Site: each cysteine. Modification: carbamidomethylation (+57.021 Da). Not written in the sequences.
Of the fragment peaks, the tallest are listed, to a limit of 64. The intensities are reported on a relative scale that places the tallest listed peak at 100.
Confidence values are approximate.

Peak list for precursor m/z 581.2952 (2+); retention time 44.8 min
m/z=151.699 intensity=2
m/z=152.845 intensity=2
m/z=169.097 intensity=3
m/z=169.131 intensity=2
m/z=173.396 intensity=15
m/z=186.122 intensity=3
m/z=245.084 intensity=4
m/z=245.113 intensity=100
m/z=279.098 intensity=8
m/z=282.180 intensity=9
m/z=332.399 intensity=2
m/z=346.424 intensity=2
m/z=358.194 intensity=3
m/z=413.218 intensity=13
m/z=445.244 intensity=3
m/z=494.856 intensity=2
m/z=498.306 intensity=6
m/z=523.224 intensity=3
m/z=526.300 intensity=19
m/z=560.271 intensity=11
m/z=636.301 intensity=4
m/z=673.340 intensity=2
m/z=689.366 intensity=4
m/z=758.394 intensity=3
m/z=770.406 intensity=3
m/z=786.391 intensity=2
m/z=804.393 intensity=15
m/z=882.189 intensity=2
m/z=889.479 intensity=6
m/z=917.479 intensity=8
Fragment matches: 245.113 y2; 358.194 y3; 770.406 y7; 279.098 b2; 636.301 b5; 804.393 b7; 917.479 b8; 889.479 a8; 169.097 int. PA; 282.180 int. PAI; 413.218 int. PFPA; 526.300 int. PFPAI
Sequence: YDIPFPAIPE
How sure: 0.99
Formula: C57H80N10O16 | Calculated monoisotopic mass: 1160.5754 Da | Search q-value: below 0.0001 | Protein: p-aminobenzoate N-oxygenase AurF (FEAC_14740, A0A0D8FUP8) | Protein positions: 312-321 | Cleavage: one end was not made by the enzyme

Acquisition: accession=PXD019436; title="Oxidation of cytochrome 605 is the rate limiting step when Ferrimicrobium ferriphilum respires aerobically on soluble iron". Taxonomy: Ferrimicrobium acidiphilum DSM 19497. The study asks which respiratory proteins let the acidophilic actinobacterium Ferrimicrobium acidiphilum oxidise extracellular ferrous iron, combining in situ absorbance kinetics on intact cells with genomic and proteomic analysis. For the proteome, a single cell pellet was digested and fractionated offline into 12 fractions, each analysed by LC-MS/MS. Recorded for this sample: run type: fraction series; strain: DSM 19497; material: cells; fraction: basic reverse phase fraction 10. Proteolysis: trypsin. Instrument: Orbitrap Fusion; fragmentation: HCD.